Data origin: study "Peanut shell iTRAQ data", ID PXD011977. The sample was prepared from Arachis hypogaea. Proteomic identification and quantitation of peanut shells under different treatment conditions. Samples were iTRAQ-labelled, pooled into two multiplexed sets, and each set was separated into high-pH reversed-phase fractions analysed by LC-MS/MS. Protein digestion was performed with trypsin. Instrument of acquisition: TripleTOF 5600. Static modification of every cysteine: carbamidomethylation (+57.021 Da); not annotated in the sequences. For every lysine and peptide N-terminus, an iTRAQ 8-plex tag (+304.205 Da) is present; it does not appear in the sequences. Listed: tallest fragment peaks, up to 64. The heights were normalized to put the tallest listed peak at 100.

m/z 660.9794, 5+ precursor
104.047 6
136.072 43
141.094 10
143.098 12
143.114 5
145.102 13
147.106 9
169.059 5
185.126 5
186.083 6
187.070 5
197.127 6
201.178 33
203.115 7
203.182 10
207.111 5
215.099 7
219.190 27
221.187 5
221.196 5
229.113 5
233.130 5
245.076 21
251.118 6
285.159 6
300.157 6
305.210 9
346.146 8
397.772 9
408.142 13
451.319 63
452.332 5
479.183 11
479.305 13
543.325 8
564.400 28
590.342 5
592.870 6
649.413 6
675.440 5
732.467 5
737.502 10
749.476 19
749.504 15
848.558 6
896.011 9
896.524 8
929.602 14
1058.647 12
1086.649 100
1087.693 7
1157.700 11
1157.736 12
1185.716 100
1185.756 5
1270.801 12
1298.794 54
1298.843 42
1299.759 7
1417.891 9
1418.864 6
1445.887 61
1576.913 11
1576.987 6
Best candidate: KGYEVLFMVDAIDEYAVGQLK (confidence 99%)
PTMs: only the fixed ones; Formula: C131[13C]21H242N33[15N]3O42S; Mass error: +11.0 ppm; Matched intensity: 60%; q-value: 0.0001
Ion assignments: {"187.070": "internal-DA", "245.076": "internal-DE", "285.159": "internal-VGQ", "300.157": "internal-DAI", "346.146": "internal-MVD", "397.772": "b(2)²⁺", "408.142": "internal-DEY", "451.319": "y(1)", "479.183": "internal-DEYA", "479.305": "b(3)²⁺", "564.400": "y(2)", "675.440": "y(3)-NH3", "732.467": "y(4)-NH3", "737.502": "b(1)", "749.476": "y(4)", "848.558": "y(5)", "896.011": "b(10)²⁺", "929.602": "a(3)", "1058.647": "a(4)", "1086.649": "b(4)", "1185.716": "b(5)", "1270.801": "a(6)", "1298.794": "b(6)", "1445.887": "b(7)", "1576.913": "b(8)"}